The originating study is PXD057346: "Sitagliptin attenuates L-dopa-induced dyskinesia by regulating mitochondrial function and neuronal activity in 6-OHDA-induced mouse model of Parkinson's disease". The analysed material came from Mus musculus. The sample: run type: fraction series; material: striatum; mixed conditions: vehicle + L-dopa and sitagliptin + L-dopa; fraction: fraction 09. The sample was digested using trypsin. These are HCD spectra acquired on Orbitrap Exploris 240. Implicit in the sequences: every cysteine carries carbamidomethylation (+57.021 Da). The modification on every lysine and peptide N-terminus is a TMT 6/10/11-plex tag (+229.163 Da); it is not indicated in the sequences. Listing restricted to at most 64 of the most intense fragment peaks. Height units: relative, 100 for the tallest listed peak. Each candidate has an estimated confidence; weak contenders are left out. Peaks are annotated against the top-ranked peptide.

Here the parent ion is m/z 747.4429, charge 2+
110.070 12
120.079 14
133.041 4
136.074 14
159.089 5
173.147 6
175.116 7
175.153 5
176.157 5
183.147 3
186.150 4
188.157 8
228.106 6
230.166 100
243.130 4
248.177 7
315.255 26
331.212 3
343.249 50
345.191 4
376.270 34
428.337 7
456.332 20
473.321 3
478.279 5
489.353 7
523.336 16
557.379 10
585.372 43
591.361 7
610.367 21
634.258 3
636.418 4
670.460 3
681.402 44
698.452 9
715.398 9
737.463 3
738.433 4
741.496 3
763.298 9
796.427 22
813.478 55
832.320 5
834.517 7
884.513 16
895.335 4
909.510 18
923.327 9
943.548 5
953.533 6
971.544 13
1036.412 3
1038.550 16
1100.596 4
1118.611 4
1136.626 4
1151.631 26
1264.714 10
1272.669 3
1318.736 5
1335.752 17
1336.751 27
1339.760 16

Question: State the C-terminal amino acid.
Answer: K (lysine).

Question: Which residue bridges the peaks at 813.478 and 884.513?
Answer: Here the gap is 71.035, a match for alanine (A) with its residue mass of 71.037.

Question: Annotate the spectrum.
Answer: 230.166 = whole tag, 813.478 = b5, 343.249 = b1, 681.402 = y4, 585.372 = b3, 376.270 = y1, 315.255 = a1, 1151.631 = y8, 796.427 = y5, 610.367 = y3, 456.332 = b2, 909.510 = y6, 1038.550 = y7, 884.513 = b6, 523.336 = y2, 120.079 = imm(F), 971.544 = b7, 557.379 = a3, 698.452 = b4, 428.337 = a2, 953.533 = b7-H2O, 943.548 = a7, 1100.596 = b8-H2O, 738.433 = precursor-H2O^2+, 1118.611 = b8, 243.130 = IE internal, 670.460 = a4

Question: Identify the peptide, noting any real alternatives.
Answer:
- LIELDASFK [confident]

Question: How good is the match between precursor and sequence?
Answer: Error in ppm: -13.0 (calculated m/z 747.4526).

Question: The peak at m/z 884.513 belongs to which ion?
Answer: m/z 884.513 is due to b6, that is, the first 6 residues (LIELDA), charge 1+.

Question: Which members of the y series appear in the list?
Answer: y1, y2, y3, y4, y5, y6, y7 and y8.

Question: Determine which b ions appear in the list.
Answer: b1, b2, b3, b4, b5, b6, b7 and b8.